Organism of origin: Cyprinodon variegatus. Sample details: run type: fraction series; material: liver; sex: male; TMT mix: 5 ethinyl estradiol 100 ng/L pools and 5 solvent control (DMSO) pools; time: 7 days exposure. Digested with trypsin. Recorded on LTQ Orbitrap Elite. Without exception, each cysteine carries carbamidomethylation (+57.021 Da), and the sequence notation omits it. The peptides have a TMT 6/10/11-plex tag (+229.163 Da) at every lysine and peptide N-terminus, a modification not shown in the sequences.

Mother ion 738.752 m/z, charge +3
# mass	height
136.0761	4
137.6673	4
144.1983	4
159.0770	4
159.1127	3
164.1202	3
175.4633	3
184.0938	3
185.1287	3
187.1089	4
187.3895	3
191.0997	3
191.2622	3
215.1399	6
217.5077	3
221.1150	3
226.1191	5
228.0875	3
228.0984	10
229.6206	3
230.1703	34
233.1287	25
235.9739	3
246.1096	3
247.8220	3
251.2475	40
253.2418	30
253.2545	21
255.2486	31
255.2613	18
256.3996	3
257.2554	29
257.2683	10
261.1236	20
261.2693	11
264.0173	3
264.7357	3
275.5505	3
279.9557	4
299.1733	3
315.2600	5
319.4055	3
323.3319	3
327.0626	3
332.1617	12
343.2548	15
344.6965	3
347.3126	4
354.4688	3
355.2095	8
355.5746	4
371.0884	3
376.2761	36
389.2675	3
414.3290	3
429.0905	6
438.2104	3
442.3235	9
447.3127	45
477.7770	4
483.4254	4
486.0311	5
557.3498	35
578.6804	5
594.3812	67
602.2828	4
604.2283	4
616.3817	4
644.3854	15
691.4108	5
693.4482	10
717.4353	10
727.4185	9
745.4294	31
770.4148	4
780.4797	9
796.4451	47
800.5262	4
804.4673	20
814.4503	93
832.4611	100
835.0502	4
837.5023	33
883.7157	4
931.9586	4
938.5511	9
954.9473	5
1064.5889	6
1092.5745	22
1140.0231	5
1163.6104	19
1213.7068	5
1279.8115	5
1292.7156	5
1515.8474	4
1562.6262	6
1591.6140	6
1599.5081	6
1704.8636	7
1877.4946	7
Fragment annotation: {"136.0761": "imm(Y)", "159.0770": "internal TG", "159.1127": "internal SV-CO", "185.1287": "internal AL", "187.1089": "internal SV", "215.1399": "internal LT", "228.0984": "internal TGS-H2O", "230.1703": "cleaved tag", "233.1287": "internal PY-CO", "246.1096": "internal TGS", "261.1236": "internal PY", "315.2600": "a1", "332.1617": "internal PYA", "343.2548": "b1", "376.2761": "y1", "414.3290": "a2", "442.3235": "b2", "447.3127": "y2", "557.3498": "b3", "594.3812": "y3", "644.3854": "b4", "693.4482": "y4", "717.4353": "a5", "727.4185": "b5-H2O", "745.4294": "b5", "780.4797": "y5", "804.4673": "a6", "814.4503": "b6-H2O", "832.4611": "b6", "837.5023": "y6", "938.5511": "y7", "1064.5889": "a8", "1092.5745": "b8", "1163.6104": "b9"}
Peptide: LVDSTSPYALTGSVFAK
Estimated probability: 0.99
Mods: only the fixed ones
Chemical formula: C96[13C]8H166N20[15N]2O30
Explained intensity: 61%
Bond coverage: 15 of 16
Measured neutral mass: 2213.234 Da
Residues whose order the peaks leave open: P7-Y8